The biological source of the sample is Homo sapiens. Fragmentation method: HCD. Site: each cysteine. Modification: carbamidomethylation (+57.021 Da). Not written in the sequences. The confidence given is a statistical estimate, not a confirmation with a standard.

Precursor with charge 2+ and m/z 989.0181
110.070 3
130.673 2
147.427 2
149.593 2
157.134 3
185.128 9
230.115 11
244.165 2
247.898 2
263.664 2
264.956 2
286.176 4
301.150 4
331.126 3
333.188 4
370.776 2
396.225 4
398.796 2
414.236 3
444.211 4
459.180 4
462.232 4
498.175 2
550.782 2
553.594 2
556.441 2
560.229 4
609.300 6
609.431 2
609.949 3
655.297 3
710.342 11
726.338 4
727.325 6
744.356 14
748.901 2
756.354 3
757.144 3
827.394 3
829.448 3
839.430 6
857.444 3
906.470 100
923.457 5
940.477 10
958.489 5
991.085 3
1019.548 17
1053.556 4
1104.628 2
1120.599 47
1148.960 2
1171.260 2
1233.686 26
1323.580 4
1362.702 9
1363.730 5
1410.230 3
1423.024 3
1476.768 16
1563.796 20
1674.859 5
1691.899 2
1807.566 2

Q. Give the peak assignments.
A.
906.470 → y8
1120.599 → y10
1233.686 → y11
1563.796 → y14
1019.548 → y9
1476.768 → y13
744.356 → b7
710.342 → y6
230.115 → internal TQ
940.477 → b9-18
185.128 → b2
609.300 → y5
727.325 → b7-17
839.430 → b8-18
1674.859 → y15-17
923.457 → y17-18^2
958.489 → b9
1053.556 → b10-18
333.188 → y3
396.225 → b4-18
462.232 → y4
444.211 → internal SNEI
286.176 → b3
301.150 → internal ATQ
726.338 → b7-18
857.444 → b8
331.126 → internal SNE
414.236 → b4
157.134 → a2

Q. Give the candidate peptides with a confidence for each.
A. LATQSNEITIPVTFESRA
Reliability: 0.99

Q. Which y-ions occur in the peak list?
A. y3, y4, y5, y6, y8, y9, y10, y11, y13 and y14.

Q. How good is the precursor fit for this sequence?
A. Computed m/z 989.0180, giving +0.1 ppm error.